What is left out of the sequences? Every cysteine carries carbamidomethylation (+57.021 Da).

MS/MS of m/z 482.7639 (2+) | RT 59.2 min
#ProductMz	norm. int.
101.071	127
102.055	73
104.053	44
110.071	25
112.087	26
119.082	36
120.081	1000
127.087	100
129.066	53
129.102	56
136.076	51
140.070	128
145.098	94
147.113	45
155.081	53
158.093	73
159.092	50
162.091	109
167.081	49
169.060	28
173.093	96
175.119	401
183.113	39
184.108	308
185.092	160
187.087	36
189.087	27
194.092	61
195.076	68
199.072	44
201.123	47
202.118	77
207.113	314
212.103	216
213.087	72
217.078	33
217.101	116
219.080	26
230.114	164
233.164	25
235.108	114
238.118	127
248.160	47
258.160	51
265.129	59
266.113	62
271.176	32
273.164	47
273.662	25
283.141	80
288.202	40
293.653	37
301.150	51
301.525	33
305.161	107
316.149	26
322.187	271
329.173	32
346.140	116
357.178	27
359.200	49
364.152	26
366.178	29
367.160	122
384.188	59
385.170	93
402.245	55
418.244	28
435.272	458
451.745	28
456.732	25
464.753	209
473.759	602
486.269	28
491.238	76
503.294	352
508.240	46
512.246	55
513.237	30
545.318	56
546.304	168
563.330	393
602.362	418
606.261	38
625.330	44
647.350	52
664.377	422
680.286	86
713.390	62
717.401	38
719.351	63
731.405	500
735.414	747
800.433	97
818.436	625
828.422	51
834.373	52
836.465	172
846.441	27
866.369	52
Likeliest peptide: QTATQLFR
Confidence: firm
Next best: nothing close
PTMs: none
Molecular formula: C42H69N13O13
Precursor mass error: -0.6 ppm
Intensity explained: 50%
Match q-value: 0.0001
Neutral mass: 963.513 Da
Order taken from the database: none
Interpreted peaks:
m/z 120.08: imm(F)
m/z 735.41: y6
m/z 473.76: precursor-18^2
m/z 435.27: y3
m/z 664.38: y5
m/z 175.12: y1
m/z 563.33: y4
m/z 322.19: y2
m/z 212.10: b2-18
m/z 836.47: y7
m/z 546.30: y4-17
m/z 230.11: b2
m/z 101.07: a1
m/z 305.16: y2-17
m/z 173.09: internal TA
m/z 145.10: internal TA-28
m/z 385.17: b4-17
m/z 283.14: b3-18
m/z 202.12: a2
m/z 158.09: y1-17
m/z 213.09: b2-17
m/z 384.19: b4-18
m/z 545.32: y4-18
m/z 512.25: b5-18
m/z 155.08: internal TA-18
m/z 647.35: y5-17
m/z 301.15: b3
m/z 625.33: b6-18
m/z 717.40: y6-18
m/z 418.24: y3-17
m/z 112.09: imm(R-17)
Probably mixed in: FSEVTNLR (2+), giving b2 235.11, y2 288.20, b3 364.15, y3 402.25, y4 503.29, y5 602.36, y6 731.41, y7 818.44

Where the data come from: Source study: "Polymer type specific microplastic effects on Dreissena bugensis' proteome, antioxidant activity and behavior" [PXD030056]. Species of origin: Dreissena rostriformis bugensis. Sample conditions: material: digestive gland. The digest was prepared with trypsin. Instrument of acquisition: Q Exactive HF-X.